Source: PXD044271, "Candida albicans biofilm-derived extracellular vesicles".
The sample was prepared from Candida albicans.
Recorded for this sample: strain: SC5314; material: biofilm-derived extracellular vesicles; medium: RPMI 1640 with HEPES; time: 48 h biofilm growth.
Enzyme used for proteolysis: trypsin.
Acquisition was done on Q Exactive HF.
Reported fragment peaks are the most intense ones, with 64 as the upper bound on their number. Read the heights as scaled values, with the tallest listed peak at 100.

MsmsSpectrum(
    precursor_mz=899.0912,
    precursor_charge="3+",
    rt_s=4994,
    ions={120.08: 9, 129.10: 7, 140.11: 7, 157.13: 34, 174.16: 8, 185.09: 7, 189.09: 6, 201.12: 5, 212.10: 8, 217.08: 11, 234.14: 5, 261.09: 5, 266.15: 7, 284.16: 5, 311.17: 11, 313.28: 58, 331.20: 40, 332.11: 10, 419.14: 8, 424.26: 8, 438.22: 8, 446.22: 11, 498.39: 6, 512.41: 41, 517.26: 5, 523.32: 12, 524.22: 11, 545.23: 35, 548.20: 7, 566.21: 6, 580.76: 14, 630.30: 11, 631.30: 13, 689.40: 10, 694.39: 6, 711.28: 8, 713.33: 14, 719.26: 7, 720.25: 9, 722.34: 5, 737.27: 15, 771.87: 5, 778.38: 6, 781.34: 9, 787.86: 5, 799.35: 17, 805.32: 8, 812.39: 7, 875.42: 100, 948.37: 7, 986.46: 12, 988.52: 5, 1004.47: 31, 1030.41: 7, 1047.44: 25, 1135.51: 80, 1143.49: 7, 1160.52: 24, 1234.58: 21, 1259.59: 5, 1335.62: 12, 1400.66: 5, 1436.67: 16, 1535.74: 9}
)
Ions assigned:
- 234.14: y2
- 331.20: y3
- 446.22: y4
- 517.26: y5
- 631.30: y6
- 778.38: y7
- 875.42: y8
- 438.22: y8++
- 1004.47: y9
- 1135.51: y10
- 1234.58: y11
- 1335.62: y12
- 1436.67: y13
- 1535.74: y14
- 217.08: b2
- 332.11: b3
- 419.14: b4
- 566.21: b5
- 737.27: b7
- 948.37: b9
- 1047.44: b10
- 1160.52: b11
- 1259.59: b12
- 129.10: y1-H2O
- 986.46: y9-H2O
- 548.20: b5-H2O
- 719.26: b7-H2O
- 720.25: b7-NH3
- 1030.41: b10-NH3
- 1143.49: b11-NH3
- 189.09: a2
- 185.09: internal-PS
- 201.12: internal-VT
- 212.10: internal-NP
- 261.09: internal-ME
- 311.17: internal-PNV
- 424.26: internal-PNVI
- 523.32: internal-PNVIV
- 545.23: internal-PFNAD
- 120.08: immonium F
Interpretation: SEDSFGNPNVIVTTVMEPFNADPSK [0.99]
Modified residues: none
Molecular formula: C117H179N29O42S
Monoisotopic mass: 2694.2483 Da
Mass error: +1.3 ppm
Explained intensity: 67%
Cleavages seen: 20 of 24
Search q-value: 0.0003
Protein: Lipase 4 (LIP4, Q9P8W1)
Location: 71-95
Neutral mass: 2694.252 Da